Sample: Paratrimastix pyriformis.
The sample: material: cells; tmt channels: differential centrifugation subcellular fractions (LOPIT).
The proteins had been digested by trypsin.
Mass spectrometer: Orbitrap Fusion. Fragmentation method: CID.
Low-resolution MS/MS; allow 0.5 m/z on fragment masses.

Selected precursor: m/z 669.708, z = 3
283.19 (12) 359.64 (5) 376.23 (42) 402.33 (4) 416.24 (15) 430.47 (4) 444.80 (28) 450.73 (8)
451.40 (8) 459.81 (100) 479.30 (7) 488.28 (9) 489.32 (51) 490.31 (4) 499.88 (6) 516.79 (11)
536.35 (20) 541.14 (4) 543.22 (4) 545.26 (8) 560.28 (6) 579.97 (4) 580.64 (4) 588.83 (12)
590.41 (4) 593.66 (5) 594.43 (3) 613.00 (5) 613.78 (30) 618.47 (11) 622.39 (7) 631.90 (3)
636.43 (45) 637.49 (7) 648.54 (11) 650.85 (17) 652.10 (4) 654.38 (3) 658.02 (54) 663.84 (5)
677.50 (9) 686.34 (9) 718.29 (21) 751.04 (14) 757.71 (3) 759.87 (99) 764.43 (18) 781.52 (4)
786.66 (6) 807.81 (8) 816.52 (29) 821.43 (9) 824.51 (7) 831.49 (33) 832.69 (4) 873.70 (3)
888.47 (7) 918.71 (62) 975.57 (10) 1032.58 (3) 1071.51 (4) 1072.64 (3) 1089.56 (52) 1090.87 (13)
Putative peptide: [+229.1629]-VASC[+57.0215]AIGSNPGQFLK[+229.1629]
P(correct): 99%
Monoisotopic mass: 2006.1025 Da
Explained intensity: 75%
Cleavages seen: 10 of 14
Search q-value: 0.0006
Residues the ladder does not order: V1-A5
Peak labels:
  376.23 y1
  489.32 y2
  636.43 y3
  764.43 y4
  821.43 y5
  918.71 y6
  459.81 y6^2
  1032.58 y7
  516.79 y7^2
  560.28 y8^2
  588.83 y9^2
  718.29 b5
  831.49 b6
  416.24 b6^2
  888.47 b7
  444.80 b7^2
  975.57 b8
  488.28 b8^2
  1089.56 b9
  545.26 b9^2
  622.39 b11^2
  686.34 b12^2
  759.87 b13^2
  816.52 b14^2
  618.47 y3-H2O
  479.30 b8-H2O^2
  1071.51 b9-H2O
  536.35 b9-H2O^2
  677.50 b12-H2O^2
  751.04 b13-H2O^2
  490.31 y2 isotope
  637.49 y3 isotope